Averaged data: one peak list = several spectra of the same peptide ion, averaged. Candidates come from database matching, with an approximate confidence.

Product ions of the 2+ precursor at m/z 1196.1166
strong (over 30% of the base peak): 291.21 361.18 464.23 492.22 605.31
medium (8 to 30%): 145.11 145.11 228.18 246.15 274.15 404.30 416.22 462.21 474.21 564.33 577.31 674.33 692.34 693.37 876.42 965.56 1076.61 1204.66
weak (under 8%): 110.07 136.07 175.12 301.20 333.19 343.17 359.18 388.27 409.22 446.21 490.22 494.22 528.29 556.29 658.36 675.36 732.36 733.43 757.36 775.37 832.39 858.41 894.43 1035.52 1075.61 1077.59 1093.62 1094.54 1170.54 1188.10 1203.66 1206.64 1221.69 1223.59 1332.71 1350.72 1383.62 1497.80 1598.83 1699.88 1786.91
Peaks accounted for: 291.21 is y1 +K(itraq4) | 404.30 is y2 +L | 564.33 is y3 +C(cam) | 693.37 is y4 +E | 965.56 is y5 +K(itraq4) | 1093.62 is y6 +Q | 1221.69 is y7 +Q | 1350.72 is y8 +E | 1497.80 is y9 +F | 1598.83 is y10 +T | 1699.88 is y11 +T | 1786.91 is y12 +S | 274.15 is b1 +(itraq4)-E | 361.18 is b2 +S | 492.22 is b3 +M | 605.31 is b4 +I | 692.34 is b5 +S | 894.43 is b7 +TT | 1170.54 is b9 +FE | 675.36 is y4-H2O | 1075.61 is y6-H2O | 1076.61 is y6-NH3 | 1204.66 is y7-NH3 | 1332.71 is y8-H2O | 343.17 is b2-H2O | 474.21 is b3-H2O | 674.33 is b5-H2O | 775.37 is b6-H2O | 876.42 is b7-H2O | 246.15 is a1 | 333.19 is a2 | 464.23 is a3 | 577.31 is a4 | 658.36 is internal EQQK(itraq4) | 145.11 is whole tag
Candidate sequences:
1. (itraq4)-ESMISTTFEQQK(itraq4)EC(cam)LK(itraq4) - 99%
Elemental formula: C94[13C]9H171N24[15N]3O33S2
Monoisotopic mass: 2390.2187 Da
Intensity explained: 80%
Bond coverage: 15 of 15
Stretches of unproven order: none

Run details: The sample is from Plasmodium falciparum. Ion dissociation was performed by HCD.